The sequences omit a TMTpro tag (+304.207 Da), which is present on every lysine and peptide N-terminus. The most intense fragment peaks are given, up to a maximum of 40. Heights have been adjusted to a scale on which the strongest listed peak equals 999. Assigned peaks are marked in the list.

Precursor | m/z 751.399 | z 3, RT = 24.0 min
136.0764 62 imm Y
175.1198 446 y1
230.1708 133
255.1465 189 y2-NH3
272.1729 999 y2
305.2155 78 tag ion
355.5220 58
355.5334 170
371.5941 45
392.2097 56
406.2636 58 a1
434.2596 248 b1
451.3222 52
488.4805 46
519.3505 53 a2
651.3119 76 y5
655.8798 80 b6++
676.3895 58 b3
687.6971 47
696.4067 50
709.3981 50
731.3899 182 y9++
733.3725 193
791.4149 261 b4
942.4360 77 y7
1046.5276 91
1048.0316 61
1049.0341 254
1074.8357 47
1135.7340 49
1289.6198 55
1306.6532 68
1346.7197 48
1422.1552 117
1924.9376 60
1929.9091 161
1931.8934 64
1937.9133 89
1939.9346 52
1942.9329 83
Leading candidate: ELEDSKYQYSEPR
Conf.: 0.99
Mods: only the fixed ones; Elemental formula: C87[13C]14H156N20[15N]4O33; Explained intensity: 57%; Bonds covered: 7 of 12; Protein's organism: Mus musculus; Precursor neutral mass: 2251.175 Da

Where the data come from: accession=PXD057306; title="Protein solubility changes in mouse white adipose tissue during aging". Origin (species): Mus musculus. Proteolysis was carried out with trypsin. Data were collected with HCD fragmentation on Q Exactive HF.